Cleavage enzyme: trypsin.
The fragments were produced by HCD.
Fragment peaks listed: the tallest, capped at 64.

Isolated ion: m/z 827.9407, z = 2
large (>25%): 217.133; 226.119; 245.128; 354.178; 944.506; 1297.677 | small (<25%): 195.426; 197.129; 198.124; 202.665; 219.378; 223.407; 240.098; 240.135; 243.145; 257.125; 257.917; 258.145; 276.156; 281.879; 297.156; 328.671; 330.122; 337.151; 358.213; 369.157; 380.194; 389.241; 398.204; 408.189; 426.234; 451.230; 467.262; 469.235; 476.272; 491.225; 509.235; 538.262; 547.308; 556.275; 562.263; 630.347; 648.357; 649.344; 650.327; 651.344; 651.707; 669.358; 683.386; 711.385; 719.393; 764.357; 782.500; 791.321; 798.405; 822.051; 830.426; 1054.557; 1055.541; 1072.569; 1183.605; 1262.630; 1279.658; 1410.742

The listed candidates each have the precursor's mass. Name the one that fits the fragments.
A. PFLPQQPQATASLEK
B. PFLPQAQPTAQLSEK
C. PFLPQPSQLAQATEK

Best fit: A

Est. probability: 0.99
Assignments:
245.13 b(2)
217.13 a(2)
944.51 y(9)
1297.68 y(12)
226.12 PQ internal
354.18 PQQ internal
358.21 b(3)
1055.54 y(10)-NH3
648.36 y(6)
649.34 y(12) 2+
719.39 y(7)
258.15 y(2)-H2O
198.12 PQ-CO internal
297.16 PQA internal
476.27 y(4)
398.20 PQAT internal
1072.57 y(10)
389.24 y(3)
547.31 y(5)
1183.61 y(11)-NH3
650.33 PQQPQA internal
711.39 b(6)
451.23 PQQP internal
276.16 y(2)
556.28 PQATAS internal
1054.56 y(10)-H2O
257.13 QQ internal
1279.66 y(12)-H2O
683.39 a(6)
467.26 LPQQ internal
830.43 y(8)-NH3
630.35 y(6)-H2O